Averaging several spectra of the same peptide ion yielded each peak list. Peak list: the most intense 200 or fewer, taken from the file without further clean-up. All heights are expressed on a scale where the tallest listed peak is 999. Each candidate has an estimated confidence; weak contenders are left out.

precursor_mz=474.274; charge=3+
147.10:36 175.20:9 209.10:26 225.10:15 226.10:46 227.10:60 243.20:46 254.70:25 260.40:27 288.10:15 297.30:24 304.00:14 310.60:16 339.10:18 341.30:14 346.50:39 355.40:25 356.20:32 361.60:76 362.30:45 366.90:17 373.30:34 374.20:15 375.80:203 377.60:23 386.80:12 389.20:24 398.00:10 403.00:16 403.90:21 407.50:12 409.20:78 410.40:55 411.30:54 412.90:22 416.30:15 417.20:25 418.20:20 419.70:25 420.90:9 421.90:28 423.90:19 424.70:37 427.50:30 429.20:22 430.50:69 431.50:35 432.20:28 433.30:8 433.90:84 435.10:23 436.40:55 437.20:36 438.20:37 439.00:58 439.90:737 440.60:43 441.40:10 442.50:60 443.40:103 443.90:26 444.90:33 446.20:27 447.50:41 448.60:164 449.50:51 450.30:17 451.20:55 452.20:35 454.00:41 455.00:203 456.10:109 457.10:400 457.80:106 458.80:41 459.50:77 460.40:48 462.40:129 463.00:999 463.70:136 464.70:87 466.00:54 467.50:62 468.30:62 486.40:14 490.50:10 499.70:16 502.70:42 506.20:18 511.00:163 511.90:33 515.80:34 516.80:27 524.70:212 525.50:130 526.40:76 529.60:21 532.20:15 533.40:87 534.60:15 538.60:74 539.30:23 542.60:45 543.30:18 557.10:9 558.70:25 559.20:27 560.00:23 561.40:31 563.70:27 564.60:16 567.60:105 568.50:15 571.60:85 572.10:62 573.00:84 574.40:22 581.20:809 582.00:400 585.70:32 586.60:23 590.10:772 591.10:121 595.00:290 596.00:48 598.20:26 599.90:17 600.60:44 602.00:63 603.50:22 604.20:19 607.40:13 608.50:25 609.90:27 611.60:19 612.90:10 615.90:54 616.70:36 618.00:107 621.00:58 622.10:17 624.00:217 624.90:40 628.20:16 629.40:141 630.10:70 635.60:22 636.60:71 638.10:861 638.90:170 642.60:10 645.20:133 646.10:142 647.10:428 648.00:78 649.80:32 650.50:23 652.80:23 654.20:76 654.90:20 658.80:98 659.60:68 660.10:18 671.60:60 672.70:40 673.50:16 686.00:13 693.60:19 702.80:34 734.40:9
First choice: KVKVSEELM[Oxidation]TIK
Confidence: fairly confident, 95%
Modifications: oxidation on M9
Chemical formula: C62H113N15O20S
Theoretical neutral mass: 1419.8007 Da
Backbone bonds with an ion: 7 of 11
Protein: Suppression of tumorigenicity 18 protein (St18, Q9QX27)
Position in protein: 887-898
Stretches of unproven order: V2-K3, V4-S5, E7-L8, M9-T10
Fragment ions:
147.10 y1
375.80 y6(2+)
439.90 y7(2+)
457.10 b8(2+)
533.40 y9(2+)
581.20 b10(2+)
638.10 b11(2+)
647.10 y11(2+)

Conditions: Source organism: Rattus norvegicus. The peptide ions were fragmented by CID. Fragment m/z values are accurate only to about 0.5.